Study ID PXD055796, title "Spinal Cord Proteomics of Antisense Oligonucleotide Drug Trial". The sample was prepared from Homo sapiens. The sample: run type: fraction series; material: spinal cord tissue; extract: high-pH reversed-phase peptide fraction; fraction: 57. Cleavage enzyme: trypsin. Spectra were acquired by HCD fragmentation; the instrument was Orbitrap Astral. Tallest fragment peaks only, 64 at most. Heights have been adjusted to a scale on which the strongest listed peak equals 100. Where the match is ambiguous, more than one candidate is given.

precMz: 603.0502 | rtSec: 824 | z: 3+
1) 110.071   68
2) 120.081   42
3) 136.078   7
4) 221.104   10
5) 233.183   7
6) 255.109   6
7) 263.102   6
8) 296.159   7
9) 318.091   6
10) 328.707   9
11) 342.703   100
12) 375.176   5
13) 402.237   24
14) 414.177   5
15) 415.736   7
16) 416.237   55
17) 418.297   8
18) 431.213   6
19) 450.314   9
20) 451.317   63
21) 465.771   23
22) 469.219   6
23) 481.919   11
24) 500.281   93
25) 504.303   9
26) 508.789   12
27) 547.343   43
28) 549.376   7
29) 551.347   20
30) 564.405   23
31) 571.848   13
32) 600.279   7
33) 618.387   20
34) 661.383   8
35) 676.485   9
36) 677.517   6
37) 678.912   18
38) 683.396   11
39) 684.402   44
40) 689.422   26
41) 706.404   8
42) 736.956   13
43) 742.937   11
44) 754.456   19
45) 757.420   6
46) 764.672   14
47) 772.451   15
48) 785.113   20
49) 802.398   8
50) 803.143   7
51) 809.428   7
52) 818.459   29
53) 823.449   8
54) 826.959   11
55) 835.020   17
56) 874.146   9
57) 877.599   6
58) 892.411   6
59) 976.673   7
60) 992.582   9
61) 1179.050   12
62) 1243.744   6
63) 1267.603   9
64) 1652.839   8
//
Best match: (+304.21)-LEHFVSILLK(+304.21)
Match probability: 99%
PTMs: a TMTpro tag on the N-terminus and a TMTpro tag on K10; Chemical formula: C74[13C]14H145N15[15N]4O20; Calculated monoisotopic mass: 1806.1264 Da; Share of listed intensity explained: 54%; Backbone bonds with an ion: 7 of 9; Neutral mass: 1806.129 Da; Order taken from the database: S6-L8
Peaks accounted for: 110.071 Imm-H, 120.081 Imm-F, 342.703 b3²⁺, 414.177 internal EHF, 416.237 b4²⁺, 418.297 b1, 451.317 y1, 465.771 b5²⁺, 500.281 b6-H2O²⁺, 547.343 b2, 564.405 y2, 678.912 b9²⁺, 684.402 b3, 877.599 y5, 976.673 y6, 1243.744 b8